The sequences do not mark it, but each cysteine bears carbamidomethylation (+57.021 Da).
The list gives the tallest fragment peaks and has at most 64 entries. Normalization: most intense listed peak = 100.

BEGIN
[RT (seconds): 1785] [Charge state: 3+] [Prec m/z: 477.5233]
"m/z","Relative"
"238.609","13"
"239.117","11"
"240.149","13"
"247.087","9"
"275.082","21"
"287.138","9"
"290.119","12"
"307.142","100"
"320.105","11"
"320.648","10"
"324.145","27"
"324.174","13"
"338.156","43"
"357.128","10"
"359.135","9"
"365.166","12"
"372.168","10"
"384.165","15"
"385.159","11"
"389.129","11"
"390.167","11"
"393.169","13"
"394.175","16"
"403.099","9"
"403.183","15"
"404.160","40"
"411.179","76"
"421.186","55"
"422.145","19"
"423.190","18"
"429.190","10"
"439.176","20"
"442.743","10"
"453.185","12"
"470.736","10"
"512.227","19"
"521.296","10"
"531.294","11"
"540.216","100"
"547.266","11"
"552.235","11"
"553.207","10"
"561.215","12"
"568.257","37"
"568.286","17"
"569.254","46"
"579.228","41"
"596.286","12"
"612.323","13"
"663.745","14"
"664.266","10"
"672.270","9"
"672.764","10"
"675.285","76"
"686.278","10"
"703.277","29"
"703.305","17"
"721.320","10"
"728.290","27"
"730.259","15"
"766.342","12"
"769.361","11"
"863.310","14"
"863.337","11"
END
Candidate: SWHEYCFNCK
Posterior probability: 0.99
Modified residues: only the fixed ones; Elemental formula: C63H83N17O18S2; Matched intensity: 55%; Backbone bonds with an ion: 8 of 9; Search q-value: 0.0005; Residues whose order the peaks leave open: C9-K10
Explained peaks: {"NC-CO internal": 247.087, "NC internal": 275.082, "y2-NH3": 290.119, "y2": 307.142, "WH internal": 324.145, "b3-H2O": 393.169, "y3-NH3": 404.160, "b3": 411.179, "y3": 421.186, "WHE internal": 453.185, "a4": 512.227, "b4": 540.216, "y4": 568.257, "y8++": 579.228, "y9-NH3++": 663.745, "y9++": 672.270, "a5": 675.285, "b5": 703.277, "y5": 728.290, "b6": 863.310}

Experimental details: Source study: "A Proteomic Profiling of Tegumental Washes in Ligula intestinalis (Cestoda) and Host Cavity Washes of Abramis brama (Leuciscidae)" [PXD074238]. Conditions of this sample: extract: PBS wash with protease inhibitors. Proteins were digested with trypsin. Acquisition was done on timsTOF Pro.